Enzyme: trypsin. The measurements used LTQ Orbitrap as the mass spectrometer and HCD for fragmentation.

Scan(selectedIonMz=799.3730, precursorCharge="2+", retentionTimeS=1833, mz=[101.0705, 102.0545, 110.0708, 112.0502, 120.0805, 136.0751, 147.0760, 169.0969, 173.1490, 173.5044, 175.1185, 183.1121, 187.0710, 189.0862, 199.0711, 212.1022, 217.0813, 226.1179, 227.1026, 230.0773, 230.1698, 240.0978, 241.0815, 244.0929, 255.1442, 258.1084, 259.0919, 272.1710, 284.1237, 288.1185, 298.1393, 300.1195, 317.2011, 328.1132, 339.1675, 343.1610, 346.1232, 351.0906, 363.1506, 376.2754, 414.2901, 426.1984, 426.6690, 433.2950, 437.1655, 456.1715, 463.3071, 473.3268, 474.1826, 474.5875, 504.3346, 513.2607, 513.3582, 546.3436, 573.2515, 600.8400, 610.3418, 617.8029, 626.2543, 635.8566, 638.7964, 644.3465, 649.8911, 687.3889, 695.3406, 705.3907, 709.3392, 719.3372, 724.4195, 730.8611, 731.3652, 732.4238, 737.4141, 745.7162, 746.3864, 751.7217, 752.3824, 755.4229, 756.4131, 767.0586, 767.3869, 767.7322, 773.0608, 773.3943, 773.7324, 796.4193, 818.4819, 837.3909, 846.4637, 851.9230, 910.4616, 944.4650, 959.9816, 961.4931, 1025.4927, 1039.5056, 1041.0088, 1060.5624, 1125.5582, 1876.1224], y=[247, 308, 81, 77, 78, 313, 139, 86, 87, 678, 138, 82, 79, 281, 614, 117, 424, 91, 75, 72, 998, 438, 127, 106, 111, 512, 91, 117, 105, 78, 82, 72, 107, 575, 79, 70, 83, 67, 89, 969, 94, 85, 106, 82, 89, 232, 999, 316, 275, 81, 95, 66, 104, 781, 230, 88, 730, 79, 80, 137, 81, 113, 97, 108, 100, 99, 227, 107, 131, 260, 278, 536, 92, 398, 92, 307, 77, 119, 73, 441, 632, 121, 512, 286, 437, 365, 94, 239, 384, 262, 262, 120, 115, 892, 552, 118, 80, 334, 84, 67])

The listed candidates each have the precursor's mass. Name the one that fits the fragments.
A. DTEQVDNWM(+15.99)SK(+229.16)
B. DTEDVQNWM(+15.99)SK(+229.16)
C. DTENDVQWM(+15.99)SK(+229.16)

Choose A, DTEQVDNWM(+15.99)SK(+229.16). b and y ions that find a matching peak: 10 for A, 7 for B and 6 for C.

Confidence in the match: high
Marked peaks: [(101.0705, "Q immonium"), (102.0545, "E immonium"), (189.0862, "a2+"), (199.0711, "b2-H2O+"), (217.0813, "b2+"), (230.1698, "intact tag"), (328.1132, "b3-H2O+"), (343.1610, "internal-QVD"), (346.1232, "b3+"), (376.2754, "y1+"), (456.1715, "b4-H2O+"), (463.3071, "y2+"), (474.1826, "b4+"), (546.3436, "y3-CH4SO+"), (573.2515, "b5+"), (610.3418, "y3+"), (617.8029, "y8-H2O++"), (732.4238, "y4-CH4SO+"), (796.4193, "y4+"), (846.4637, "y5-CH4SO+"), (910.4616, "y5+"), (961.4931, "y6-CH4SO+"), (1025.4927, "y6+"), (1060.5624, "y7-CH4SO+")]